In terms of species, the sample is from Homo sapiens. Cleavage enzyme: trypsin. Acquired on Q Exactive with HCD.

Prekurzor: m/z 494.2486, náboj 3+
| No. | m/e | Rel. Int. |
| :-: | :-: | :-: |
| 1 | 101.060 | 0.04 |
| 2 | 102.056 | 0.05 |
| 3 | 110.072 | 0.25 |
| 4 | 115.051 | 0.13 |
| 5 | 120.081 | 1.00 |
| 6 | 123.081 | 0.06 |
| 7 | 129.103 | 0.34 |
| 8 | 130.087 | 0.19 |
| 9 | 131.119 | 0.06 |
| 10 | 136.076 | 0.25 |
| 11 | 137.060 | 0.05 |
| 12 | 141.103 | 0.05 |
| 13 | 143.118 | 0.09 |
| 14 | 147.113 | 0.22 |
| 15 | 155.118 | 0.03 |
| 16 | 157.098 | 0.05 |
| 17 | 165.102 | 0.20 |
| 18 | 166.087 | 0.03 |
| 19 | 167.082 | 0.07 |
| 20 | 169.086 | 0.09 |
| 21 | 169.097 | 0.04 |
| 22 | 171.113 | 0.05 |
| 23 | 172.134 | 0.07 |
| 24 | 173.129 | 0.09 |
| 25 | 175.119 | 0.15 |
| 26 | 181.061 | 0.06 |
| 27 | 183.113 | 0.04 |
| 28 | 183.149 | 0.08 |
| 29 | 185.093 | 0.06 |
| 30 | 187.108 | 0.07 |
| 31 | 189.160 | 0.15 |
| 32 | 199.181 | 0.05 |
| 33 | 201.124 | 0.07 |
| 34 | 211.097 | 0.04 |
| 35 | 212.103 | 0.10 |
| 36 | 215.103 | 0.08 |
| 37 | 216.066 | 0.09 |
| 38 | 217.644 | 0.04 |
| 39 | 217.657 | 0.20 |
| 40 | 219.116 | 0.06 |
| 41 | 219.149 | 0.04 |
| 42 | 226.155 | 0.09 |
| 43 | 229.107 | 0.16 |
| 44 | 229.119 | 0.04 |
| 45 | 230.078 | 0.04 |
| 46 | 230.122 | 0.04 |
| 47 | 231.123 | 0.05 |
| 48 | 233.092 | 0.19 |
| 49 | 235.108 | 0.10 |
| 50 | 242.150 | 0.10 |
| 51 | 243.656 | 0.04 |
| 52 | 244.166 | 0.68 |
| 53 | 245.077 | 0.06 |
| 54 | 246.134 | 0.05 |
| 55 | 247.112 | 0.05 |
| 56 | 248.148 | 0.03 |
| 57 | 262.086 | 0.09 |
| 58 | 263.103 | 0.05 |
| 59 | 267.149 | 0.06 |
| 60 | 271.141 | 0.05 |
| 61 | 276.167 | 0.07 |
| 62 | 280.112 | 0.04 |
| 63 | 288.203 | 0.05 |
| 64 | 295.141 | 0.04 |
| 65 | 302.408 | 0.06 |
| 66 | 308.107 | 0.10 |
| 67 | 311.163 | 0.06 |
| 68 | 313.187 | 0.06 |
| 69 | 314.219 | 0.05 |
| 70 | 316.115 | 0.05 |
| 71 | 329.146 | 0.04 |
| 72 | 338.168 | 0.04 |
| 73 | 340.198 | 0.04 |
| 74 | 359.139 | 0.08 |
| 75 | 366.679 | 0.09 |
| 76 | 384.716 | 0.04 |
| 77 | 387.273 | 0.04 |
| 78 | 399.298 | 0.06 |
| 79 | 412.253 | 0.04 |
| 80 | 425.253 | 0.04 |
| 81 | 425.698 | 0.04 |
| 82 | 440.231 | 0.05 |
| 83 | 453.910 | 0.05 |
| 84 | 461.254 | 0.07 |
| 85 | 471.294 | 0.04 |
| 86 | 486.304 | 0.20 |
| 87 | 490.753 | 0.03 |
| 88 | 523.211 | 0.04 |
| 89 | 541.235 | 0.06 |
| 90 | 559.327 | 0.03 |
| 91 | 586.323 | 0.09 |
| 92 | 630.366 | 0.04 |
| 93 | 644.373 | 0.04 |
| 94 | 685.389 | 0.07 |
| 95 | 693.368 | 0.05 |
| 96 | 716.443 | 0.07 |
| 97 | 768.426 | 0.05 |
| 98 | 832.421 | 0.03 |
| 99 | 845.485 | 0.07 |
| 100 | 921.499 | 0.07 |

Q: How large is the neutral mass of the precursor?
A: (m/z − 1.00728) × 3 = 1479.724 Da.

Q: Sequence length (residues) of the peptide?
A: The peptide is 11 residues long.

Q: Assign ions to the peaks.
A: F immonium = 120.081, y1-18 = 129.103, y1-17 = 130.087, y1 = 147.113, y2-18 = 226.155, y2 = 244.166, a2 = 280.112, b2 = 308.107, VDN internal = 329.146, y4 = 471.294, y5 = 586.323, y6 = 685.389, y7-64 = 768.426, y7 = 832.421

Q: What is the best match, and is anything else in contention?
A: FC[Carbamidomethyl]K[GG]VM[Oxidation]VDNIPK
Conf.: 0.99

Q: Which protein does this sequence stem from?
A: Exocyst complex component 6B (EXOC6B, Q9Y2D4), residues 179 to 189.

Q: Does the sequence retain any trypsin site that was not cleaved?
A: There are none.